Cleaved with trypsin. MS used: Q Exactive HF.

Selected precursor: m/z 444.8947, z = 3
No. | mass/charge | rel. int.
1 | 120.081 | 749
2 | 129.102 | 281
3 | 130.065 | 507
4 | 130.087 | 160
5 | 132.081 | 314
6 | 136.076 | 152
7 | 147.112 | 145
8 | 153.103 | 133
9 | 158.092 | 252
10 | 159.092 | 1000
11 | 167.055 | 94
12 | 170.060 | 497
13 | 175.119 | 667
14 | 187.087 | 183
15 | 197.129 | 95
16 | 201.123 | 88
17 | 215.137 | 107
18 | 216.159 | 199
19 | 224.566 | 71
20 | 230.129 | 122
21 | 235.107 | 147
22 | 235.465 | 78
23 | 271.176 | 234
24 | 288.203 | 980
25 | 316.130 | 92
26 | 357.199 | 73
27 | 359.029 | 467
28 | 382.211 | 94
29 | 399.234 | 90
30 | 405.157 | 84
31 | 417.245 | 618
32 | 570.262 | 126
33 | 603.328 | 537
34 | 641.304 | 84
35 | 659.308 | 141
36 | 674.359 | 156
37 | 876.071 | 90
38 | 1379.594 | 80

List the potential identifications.
KEWGSAAWELR - 0.99

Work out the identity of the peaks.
[(159.092, "immonium W"), (288.203, "y2+"), (175.119, "y1+"), (417.245, "y3+"), (603.328, "y4+"), (158.092, "y1-NH3+"), (271.176, "y2-NH3+"), (674.359, "y5+"), (659.308, "b6+"), (570.262, "b5-H2O+"), (316.130, "internal EW"), (399.234, "y3-H2O+"), (641.304, "b6-H2O+")]

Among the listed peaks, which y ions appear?
y1, y2, y3, y4 and y5.

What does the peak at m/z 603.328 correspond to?
m/z 603.328: y4+, the last 4 residues (WELR), charge 1+.